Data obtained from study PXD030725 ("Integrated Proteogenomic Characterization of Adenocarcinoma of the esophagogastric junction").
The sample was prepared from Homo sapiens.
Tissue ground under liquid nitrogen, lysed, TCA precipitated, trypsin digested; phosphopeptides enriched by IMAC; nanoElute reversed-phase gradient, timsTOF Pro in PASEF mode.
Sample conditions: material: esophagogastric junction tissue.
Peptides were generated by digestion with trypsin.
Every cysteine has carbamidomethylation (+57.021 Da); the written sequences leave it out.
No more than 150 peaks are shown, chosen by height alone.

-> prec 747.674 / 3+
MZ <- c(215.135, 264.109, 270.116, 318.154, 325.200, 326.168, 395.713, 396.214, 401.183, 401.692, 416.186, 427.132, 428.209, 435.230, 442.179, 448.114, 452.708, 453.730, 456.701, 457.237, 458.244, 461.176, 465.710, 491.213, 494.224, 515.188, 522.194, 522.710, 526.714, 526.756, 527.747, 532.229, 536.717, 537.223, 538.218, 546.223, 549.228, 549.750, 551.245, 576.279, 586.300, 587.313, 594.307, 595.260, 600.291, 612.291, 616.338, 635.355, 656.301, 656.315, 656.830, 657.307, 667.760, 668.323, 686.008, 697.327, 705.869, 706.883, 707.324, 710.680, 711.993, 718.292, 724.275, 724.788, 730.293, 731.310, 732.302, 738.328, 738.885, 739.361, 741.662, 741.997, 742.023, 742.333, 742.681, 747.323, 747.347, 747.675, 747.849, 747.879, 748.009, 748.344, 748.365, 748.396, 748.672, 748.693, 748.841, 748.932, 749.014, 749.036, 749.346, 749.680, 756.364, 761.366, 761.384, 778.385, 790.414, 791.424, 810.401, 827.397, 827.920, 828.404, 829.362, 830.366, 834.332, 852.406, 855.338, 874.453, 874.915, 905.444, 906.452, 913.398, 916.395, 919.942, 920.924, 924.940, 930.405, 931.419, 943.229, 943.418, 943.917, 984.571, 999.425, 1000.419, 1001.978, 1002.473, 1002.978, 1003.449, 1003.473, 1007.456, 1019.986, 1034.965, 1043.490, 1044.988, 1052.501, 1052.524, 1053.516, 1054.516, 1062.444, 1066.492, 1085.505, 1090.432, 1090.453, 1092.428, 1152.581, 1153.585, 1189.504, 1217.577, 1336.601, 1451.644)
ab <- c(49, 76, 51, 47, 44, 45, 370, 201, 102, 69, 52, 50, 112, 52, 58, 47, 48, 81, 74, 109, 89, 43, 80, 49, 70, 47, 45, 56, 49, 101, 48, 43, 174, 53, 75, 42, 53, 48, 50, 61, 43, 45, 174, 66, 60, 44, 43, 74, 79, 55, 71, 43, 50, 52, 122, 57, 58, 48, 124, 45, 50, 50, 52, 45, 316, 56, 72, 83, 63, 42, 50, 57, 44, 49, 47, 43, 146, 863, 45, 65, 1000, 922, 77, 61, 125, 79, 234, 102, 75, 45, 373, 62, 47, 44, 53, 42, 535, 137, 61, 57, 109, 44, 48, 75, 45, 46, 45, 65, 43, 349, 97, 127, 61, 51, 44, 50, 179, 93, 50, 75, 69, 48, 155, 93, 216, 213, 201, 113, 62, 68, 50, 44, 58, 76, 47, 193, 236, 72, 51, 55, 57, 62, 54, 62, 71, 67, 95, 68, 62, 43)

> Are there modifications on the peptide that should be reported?
No, nothing to report.

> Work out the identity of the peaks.
457.237 y(4) | 594.307 y(5) +H | 790.414 y(7) +PV | 395.713 y(7) 2+ | 905.444 y(8) +D | 1052.524 y(9) +F | 526.756 y(9) 2+ | 656.315 y(11) 2+ +CV | 756.364 y(13) 2+ +VT | 730.293 b(6) | 829.362 b(7) +V | 930.405 b(8) +T | 465.710 b(8) 2+ | 1090.432 b(9) +C | 1189.504 b(10) +V | 595.260 b(10) 2+ | 1336.601 b(11) +F | 943.418 b(16) 2+ | 1043.490 b(18) 2+ +IS | 576.279 y(5)-H2O | 913.398 b(8)-NH3 | 456.701 b(8)-H2O 2+ | 536.717 b(9)-H2O 2+ | 1034.965 b(18)-NH3 2+ | 1062.444 a(9) | 741.662 parent-H2O 3+ | 747.675 parent 3+ | 396.214 y(7) 2+ M+1 | 537.223 b(9)-H2O 2+ M+1 | 741.997 parent-H2O 3+ M+1 | 742.333 parent-H2O 3+ M+2 | 748.009 parent 3+ M+1 | 748.344 parent 3+ M+2 | 748.672 parent 3+ M+3 | 791.424 y(7) M+1 | 906.452 y(8) M+1 | 943.917 b(16) 2+ M+1

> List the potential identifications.
SCRPNDVTCVFDPVHTISH
P(correct): 99%